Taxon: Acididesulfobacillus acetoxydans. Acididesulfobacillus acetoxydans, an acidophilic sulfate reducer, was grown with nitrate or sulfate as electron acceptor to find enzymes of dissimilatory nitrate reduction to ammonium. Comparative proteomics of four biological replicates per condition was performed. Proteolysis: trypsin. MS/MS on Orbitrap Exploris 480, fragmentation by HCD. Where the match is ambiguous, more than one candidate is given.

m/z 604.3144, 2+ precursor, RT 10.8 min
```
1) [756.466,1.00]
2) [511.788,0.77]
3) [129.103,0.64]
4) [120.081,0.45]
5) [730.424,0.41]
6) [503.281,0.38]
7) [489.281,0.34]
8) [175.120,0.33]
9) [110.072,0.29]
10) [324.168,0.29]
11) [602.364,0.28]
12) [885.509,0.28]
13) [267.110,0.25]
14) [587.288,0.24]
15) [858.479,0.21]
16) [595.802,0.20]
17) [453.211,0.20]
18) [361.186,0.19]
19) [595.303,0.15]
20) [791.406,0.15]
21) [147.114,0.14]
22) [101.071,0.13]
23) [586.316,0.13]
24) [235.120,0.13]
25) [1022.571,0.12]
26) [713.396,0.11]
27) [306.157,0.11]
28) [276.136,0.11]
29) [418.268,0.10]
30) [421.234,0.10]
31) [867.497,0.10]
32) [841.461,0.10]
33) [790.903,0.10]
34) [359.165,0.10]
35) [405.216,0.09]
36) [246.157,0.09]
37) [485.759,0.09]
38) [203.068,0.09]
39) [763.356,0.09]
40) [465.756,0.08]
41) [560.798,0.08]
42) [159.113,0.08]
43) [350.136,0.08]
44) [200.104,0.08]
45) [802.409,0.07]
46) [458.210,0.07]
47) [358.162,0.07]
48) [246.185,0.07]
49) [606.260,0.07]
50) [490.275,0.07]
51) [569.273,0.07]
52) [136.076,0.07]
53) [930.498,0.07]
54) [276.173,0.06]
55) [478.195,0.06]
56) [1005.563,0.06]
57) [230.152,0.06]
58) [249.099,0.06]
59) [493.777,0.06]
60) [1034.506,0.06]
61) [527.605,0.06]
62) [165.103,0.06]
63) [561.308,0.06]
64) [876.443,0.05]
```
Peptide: SDFQQLKADR
Match probability: 0.99
Precursor mass error: +12.4 ppm | Share of listed intensity explained: 36% | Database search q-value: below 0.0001 | Protein match: Uncharacterized protein (DEACI_1047, A0A8S0WM92) | Residues: 97-106 | Neutral mass: 1206.614 Da | Stretches of unproven order: A8-D9
Annotated peaks:
* 175.120 = y1
* 361.186 = y3
* 489.281 = y4
* 602.364 = y5
* 730.424 = y6
* 858.479 = y7
* 1005.563 = y8
* 503.281 = y8++
* 560.798 = y9++
* 203.068 = b2
* 350.136 = b3
* 478.195 = b4
* 606.260 = b5
* 713.396 = y6-NH3
* 841.461 = y7-NH3
* 421.234 = y7-NH3++
* 595.303 = precursor-H2O++
* 595.802 = precursor-NH3++
* 101.071 = Q immonium
* 120.081 = F immonium
Probably co-isolated: SVHEPLQTGLK, charge 2, m/z 604.84; its peaks: y1 147.114, b3 324.168, y4 418.268, b4 453.211, y7 756.466, b7 791.406, y8 885.509, y9 1022.571